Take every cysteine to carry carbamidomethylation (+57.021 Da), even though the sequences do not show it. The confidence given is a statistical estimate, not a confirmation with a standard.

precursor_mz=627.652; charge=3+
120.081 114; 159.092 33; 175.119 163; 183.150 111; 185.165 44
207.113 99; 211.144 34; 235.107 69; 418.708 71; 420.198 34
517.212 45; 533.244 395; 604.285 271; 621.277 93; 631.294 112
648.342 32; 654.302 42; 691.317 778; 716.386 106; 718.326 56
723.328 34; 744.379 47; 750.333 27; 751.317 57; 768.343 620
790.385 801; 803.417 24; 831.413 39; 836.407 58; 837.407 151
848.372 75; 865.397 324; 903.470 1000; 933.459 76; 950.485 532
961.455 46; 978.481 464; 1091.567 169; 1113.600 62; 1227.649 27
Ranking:
1. FSPNHANPIIVSAGWDR (prob. 0.99)
Chemical formula: C85H125N25O24
Explained intensity: 90%
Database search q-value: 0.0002
Organism: Spodoptera frugiperda
Order not shown by the fragments: F1-S2, P3-A6, G14-D16
Fragment assignments: 120.08 is Imm-F | 159.09 is Imm-W | 175.12 is y1 | 183.15 is internal PI-28 | 207.11 is a2 | 211.14 is internal PI | 235.11 is b2 | 420.20 is internal PNHA | 533.24 is y4 | 604.29 is y5 | 631.29 is internal PNHANP | 654.30 is b6 | 691.32 is y6 | 750.33 is b7-18 | 751.32 is b7-17 | 768.34 is b7 | 790.39 is y7 | 837.41 is a8 | 848.37 is b8-17 | 865.40 is b8 | 903.47 is y8 | 950.49 is a9 | 961.46 is b9-17 | 978.48 is b9 | 1091.57 is b10 | 1113.60 is y10 | 1227.65 is y11

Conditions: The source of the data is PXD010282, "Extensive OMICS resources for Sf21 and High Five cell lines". The study's record names Spodoptera frugiperda and Trichoplusia ni. Digestion protease: trypsin. Processing: isotope clusters collapsed and converted to charge 1; other peaks left as measured.